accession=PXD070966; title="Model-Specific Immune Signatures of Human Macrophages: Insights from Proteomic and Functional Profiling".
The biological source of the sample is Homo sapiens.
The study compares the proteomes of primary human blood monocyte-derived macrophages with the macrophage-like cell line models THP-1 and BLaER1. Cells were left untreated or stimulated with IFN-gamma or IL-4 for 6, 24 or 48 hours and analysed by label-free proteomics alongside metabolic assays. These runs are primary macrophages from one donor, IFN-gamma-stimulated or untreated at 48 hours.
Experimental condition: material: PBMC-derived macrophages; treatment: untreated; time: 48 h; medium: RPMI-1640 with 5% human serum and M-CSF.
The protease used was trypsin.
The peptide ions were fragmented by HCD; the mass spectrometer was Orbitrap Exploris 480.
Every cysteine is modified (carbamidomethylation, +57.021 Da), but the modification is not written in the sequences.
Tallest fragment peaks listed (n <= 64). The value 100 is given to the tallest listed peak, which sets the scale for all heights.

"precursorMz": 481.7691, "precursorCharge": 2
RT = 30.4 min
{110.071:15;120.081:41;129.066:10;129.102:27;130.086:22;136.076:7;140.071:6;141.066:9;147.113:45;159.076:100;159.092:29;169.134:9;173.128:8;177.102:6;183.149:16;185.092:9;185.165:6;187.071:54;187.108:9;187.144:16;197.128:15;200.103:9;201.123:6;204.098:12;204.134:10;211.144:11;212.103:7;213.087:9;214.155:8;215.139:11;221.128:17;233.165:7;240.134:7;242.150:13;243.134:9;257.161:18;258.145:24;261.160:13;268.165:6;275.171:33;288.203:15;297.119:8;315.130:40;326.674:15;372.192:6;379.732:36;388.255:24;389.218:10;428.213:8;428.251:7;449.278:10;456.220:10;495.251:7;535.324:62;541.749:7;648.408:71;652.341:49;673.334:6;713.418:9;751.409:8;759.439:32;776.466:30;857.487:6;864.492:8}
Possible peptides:
1) DAQIFIQK - 0.60
2) DAQLFIQK - 0.35
Mass alone cannot separate the I and L versions.
Neutral mass: 961.524 Da
Explained peaks, taking the likeliest candidate: 159.076 is a2, 648.408 is y5, 535.324 is y4, 187.071 is b2, 147.113 is y1, 120.081 is imm F, 315.130 is b3, 275.171 is y2, 759.439 is y6-NH3, 776.466 is y6, 129.102 is y1-H2O, 258.145 is y2-NH3, 388.255 is y3, 130.086 is y1-NH3, 257.161 is y2-H2O, 242.150 is int. QI, 261.160 is int. IF, 389.218 is int. QIF, 200.103 is int. AQ, 428.213 is b4, 214.155 is int. QI-CO, 297.119 is b3-H2O, 233.165 is int. IF-CO, 268.165 is y4^2